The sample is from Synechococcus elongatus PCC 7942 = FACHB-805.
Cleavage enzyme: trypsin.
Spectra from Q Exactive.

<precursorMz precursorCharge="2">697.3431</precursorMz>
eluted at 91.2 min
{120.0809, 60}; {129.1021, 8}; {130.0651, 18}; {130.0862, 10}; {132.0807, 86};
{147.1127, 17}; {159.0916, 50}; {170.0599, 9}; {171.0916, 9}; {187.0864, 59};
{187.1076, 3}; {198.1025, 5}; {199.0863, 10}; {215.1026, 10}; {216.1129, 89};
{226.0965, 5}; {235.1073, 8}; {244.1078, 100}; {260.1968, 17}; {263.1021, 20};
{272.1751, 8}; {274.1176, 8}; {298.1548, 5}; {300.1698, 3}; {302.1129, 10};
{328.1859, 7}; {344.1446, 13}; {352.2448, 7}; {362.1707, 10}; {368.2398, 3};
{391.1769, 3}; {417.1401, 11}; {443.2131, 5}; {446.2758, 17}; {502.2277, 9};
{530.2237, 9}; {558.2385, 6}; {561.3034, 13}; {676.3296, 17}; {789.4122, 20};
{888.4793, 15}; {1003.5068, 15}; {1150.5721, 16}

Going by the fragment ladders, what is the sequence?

The precursor at m/z 697.3431 with charge 2+ has a neutral mass of 1392.672 Da.

y ions, from the C-terminus, starting at water plus a proton (19.018):
y1 147.1127: +128.0949 = K
y2 260.1968: +113.0841 = L/I
y3 446.2758: +186.0790 = W
y4 561.3034: +115.0276 = D
y5 676.3296: +115.0262 = D
y6 789.4122: +113.0826 = L/I
y7 888.4793: +99.0671 = V
y8 1003.5068: +115.0275 = D
y9 1150.5721: +147.0653 = F
Delta (MH+ - last y): 243.11 = a gap that fits D + K, or G + W (order open)

Series: b; read from: N-terminus; start: a proton (1.007):
b2 244.1078: +243.1005 = a gap that fits D + Q, or E + N, or G + W (order open)
b3 391.1769: +147.0691 = F

What the steps support is [gap 243.1005]FDVLDDWLK; they leave the rest open. Leu and Ile weigh the same, so both are written L.

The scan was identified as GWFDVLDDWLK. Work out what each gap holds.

- GW: calculated 243.101, observed 243.1005
The whole peptide comes to 1392.671 Da, against 1392.672 measured.

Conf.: very strong
Ion assignments: Imm-F at 120.0809 | y1-H2O at 129.1021 | y1-NH3 at 130.0862 | y1 at 147.1127 | Imm-W at 159.0916 | internal DV-CO at 187.1076 | internal DV at 215.1026 | a2 at 216.1129 | b2-H2O at 226.0965 | internal FD-CO at 235.1073 | b2 at 244.1078 | y2 at 260.1968 | internal FD at 263.1021 | internal WL-CO at 272.1751 | internal DW-CO at 274.1176 | internal WL at 300.1698 | internal DW at 302.1129 | internal DVL at 328.1859 | internal LDD at 344.1446 | internal FDV at 362.1707 | b3 at 391.1769 | internal DDW at 417.1401 | internal DVLD at 443.2131 | y3 at 446.2758 | internal LDDW at 530.2237 | y4 at 561.3034 | y5 at 676.3296 | y6 at 789.4122 | y7 at 888.4793 | y8 at 1003.5068 | y9 at 1150.5721